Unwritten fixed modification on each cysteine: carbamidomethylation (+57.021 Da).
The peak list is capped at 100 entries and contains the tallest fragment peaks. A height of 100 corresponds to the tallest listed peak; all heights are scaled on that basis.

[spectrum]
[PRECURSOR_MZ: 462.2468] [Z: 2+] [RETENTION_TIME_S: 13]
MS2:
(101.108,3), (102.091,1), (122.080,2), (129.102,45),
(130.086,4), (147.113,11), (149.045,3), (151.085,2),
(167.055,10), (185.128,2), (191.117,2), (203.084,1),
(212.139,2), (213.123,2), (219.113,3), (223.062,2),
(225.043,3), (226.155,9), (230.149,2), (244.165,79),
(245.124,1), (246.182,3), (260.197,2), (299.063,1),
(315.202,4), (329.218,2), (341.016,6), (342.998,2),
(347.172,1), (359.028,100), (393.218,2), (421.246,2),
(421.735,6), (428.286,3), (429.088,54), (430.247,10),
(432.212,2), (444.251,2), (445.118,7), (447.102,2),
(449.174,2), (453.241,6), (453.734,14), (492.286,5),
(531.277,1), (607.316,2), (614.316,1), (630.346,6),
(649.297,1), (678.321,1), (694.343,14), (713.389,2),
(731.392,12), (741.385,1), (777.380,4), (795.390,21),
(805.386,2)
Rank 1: KTSDVM[+15.9949]VK
Certainty: near certain, 99%
Mods: oxidation on M6
Molecular formula: C38H70N10O14S
Calculated mass: 922.4794 Da
Precursor error: -0.3 ppm
Share of listed intensity explained: 36%
Cleavages seen: 7 of 7
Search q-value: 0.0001
What each peak is:
mz,ion
101.108,a1
129.102,y1-H2O
130.086,y1-NH3
147.113,y1
212.139,b2-H2O
213.123,b2-NH3
230.149,b2
246.182,y2
329.218,y3-CH4SO
393.218,y3
428.286,y4-CH4SO
430.247,prec-CH4SO++
432.212,b4
449.174,SDVM[+15.9949] internal
453.241,prec-H2O++
453.734,prec-NH3++
492.286,y4
531.277,b5
607.316,y5
614.316,b6-CH4SO
630.346,y6-CH4SO
678.321,b6
694.343,y6
731.392,y7-CH4SO
777.380,b7
795.390,y7

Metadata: Sample organism: Marchantia polymorpha. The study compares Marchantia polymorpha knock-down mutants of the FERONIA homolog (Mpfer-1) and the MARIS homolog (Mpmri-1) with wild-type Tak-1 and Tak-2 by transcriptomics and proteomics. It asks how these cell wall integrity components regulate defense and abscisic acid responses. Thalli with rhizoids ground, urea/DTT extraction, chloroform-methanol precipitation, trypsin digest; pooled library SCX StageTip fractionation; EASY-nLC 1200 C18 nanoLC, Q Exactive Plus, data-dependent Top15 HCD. The enzyme used for digestion was trypsin. Fragmentation was carried out by HCD, with Q Exactive Plus as the instrument.